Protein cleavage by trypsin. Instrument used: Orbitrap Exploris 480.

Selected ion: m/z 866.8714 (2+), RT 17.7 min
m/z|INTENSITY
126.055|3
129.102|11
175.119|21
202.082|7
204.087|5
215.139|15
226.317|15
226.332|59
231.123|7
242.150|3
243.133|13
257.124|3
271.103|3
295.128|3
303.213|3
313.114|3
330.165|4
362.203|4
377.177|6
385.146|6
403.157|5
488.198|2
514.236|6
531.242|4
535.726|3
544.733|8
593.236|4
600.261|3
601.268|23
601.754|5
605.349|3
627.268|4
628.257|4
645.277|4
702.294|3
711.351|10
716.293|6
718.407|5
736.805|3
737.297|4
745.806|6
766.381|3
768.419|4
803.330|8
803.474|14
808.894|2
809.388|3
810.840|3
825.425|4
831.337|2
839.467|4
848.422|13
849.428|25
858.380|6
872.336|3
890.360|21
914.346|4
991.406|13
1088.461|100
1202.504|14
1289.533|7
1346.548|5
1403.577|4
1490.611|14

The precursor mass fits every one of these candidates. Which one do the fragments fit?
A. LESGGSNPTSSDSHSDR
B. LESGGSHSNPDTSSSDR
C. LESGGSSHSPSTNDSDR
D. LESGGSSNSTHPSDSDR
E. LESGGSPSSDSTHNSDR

A, that is, LESGGSNPTSSDSHSDR. Ion types: b and y; matched: 22 for A, 14 for B, 14 for C, 14 for D and 14 for E.

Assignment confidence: high, 99%
Assignments: [(175.119, "y1"), (202.082, "int(SN)"), (215.139, "a2"), (243.133, "b2"), (330.165, "b3"), (377.177, "y3"), (488.198, "int(PTSSD)"), (514.236, "y4"), (531.242, "b6"), (535.726, "y10-H2O^2"), (544.733, "y10^2"), (593.236, "y11-NH3^2"), (601.268, "y5"), (601.754, "y11^2"), (627.268, "b7-H2O"), (628.257, "b7-NH3"), (645.277, "b7"), (702.294, "y14^2"), (716.293, "y6"), (736.805, "y15-H2O^2"), (737.297, "y15-NH3^2"), (745.806, "y15^2"), (803.330, "y7"), (890.360, "y8"), (991.406, "y9"), (1088.461, "y10"), (1202.504, "y11"), (1289.533, "y12"), (1346.548, "y13"), (1403.577, "y14"), (1490.611, "y15")]